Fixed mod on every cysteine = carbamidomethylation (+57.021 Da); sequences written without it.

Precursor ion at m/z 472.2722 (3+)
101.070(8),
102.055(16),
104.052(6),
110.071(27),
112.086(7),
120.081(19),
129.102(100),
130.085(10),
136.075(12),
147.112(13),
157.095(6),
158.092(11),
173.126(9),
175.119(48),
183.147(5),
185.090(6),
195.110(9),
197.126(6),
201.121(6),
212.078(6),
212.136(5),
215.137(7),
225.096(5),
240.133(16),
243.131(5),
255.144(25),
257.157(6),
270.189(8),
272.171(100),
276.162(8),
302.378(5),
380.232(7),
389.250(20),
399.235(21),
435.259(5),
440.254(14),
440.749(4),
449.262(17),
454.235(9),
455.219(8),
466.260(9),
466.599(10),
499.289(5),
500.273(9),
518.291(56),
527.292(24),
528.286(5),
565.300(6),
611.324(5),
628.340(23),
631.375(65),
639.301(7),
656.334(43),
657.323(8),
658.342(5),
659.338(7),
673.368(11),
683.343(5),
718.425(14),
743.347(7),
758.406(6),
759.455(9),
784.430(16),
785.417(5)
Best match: RLEQEKLELTR
Match probability: 0.99
PTMs: none | Formula: C60H107N19O20 | Calculated monoisotopic mass: 1413.7940 Da | Precursor mass error: +0.6 ppm | Observed mass: 1413.795 Da | Order not fixed by the main ion series: R1-L2, L9-T10
Interpreted peaks:
- 175.119: y1
- 389.250: y3
- 518.291: y4
- 631.375: y5
- 270.189: b2
- 399.235: b3
- 527.292: b4
- 656.334: b5
- 784.430: b6
- 449.262: b7++
- 158.092: y1-NH3
- 500.273: y4-H2O
- 255.144: b4-H2O++
- 639.301: b5-NH3
- 440.254: b7-H2O++
- 440.749: b7-NH3++
- 499.289: a4
- 628.340: a5
- 466.599: precursor-NH3+++
- 197.126: int(LT-H2O)
- 215.137: int(LT)
- 243.131: int(LE)
- 101.070: imm Q
- 102.055: imm E
- 112.086: imm R-NH3

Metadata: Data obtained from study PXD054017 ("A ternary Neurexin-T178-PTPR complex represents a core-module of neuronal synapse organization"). Species listed for the study: Mus musculus and Rattus norvegicus. Conditions of this sample: material: brain membrane fraction; treatment: none (input membranes); method: Q Exactive HF-X, HCD top25. Proteolytic enzyme: trypsin. The fragmentation method was HCD.